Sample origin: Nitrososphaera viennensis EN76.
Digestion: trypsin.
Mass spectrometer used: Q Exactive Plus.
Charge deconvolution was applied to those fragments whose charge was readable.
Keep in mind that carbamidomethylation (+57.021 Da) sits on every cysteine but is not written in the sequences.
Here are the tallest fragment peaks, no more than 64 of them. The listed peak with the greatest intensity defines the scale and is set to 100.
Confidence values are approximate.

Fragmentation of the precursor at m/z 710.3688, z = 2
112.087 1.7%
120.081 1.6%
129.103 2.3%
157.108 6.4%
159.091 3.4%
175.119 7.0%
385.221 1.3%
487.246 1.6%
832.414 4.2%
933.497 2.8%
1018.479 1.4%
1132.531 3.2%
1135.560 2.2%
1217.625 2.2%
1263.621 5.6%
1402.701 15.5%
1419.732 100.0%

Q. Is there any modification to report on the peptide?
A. The answer is no.

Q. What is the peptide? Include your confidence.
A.
1. RQMAPTFWNIR | 0.99

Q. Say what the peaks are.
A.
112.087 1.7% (imm(R-NH3))
120.081 1.6% (imm(F))
129.103 2.3% (?)
157.108 6.4% (y1-H2O+)
159.091 3.4% (imm(W))
175.119 7.0% (y1+)
385.221 1.3% (y3-NH3+)
487.246 1.6% (b4+)
832.414 4.2% (b7+)
933.497 2.8% (y7+)
1018.479 1.4% (b8+)
1132.531 3.2% (b9+)
1135.560 2.2% (y9+)
1217.625 2.2% (?)
1263.621 5.6% (y10+)
1402.701 15.5% (?)
1419.732 100.0% (p+)

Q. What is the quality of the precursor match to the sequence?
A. The computed m/z is 710.3693; the error is therefore -0.8 ppm.

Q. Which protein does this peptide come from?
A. Small ribosomal subunit protein eS4 (rps4e, A0A060HNA0), residues 12 to 22.